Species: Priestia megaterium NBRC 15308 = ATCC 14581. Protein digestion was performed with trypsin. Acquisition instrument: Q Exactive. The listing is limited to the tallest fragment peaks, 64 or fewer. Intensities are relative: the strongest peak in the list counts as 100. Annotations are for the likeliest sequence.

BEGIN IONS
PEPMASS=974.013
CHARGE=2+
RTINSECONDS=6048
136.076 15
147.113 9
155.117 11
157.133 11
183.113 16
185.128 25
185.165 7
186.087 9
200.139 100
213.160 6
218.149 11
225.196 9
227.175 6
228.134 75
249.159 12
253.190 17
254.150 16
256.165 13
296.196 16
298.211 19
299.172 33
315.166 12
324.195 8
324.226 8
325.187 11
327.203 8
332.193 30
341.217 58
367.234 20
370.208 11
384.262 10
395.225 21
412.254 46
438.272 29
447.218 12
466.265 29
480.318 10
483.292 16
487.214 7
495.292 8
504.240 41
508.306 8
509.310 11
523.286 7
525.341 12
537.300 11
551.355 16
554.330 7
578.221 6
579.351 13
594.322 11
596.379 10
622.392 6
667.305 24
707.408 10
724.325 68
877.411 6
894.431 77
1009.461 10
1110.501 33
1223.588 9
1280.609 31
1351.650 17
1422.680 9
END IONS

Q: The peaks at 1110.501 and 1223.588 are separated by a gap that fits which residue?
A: A difference of 113.087 is observed; it matches leucine or isoleucine (L/I), residue mass 113.084.

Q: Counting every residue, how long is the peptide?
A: 20 residues.

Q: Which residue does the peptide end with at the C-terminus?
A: K = lysine.

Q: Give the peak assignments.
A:
| m/z | ion |
|---|---|
| 147.113 | y1 |
| 218.149 | y2 |
| 332.193 | y3 |
| 447.218 | y4 |
| 504.240 | y5 |
| 667.305 | y6 |
| 724.325 | y7 |
| 894.431 | y9 |
| 1009.461 | y10 |
| 1110.501 | y11 |
| 1223.588 | y12 |
| 1280.609 | y13 |
| 1351.650 | y14 |
| 1422.680 | y15 |
| 228.134 | b2 |
| 341.217 | b3 |
| 412.254 | b4 |
| 525.341 | b5 |
| 596.379 | b6 |
| 315.166 | y3-NH3 |
| 487.214 | y5-NH3 |
| 877.411 | y9-NH3 |
| 324.195 | b3-NH3 |
| 395.225 | b4-NH3 |
| 508.306 | b5-NH3 |
| 579.351 | b6-NH3 |
| 707.408 | b8-NH3 |
| 200.139 | a2 |
| 384.262 | a4 |
| 157.133 | internal IA-CO |
| 185.128 | internal IA |
| 186.087 | internal NA |
| 227.175 | internal II |
| 256.165 | internal ALA |
| 298.211 | internal IIA |
| 327.203 | internal ALAA |
| 136.076 | imm(Y) |

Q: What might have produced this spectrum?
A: {"NIIALAAGITDGLGYGDNAK": "99%"}

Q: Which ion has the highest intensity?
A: Peak m/z 200.139 -> a2: the first 2 residues (NI), charge 1+, minus CO.

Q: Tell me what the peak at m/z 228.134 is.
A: m/z 228.134: b2, the first 2 residues (NI), charge 1+.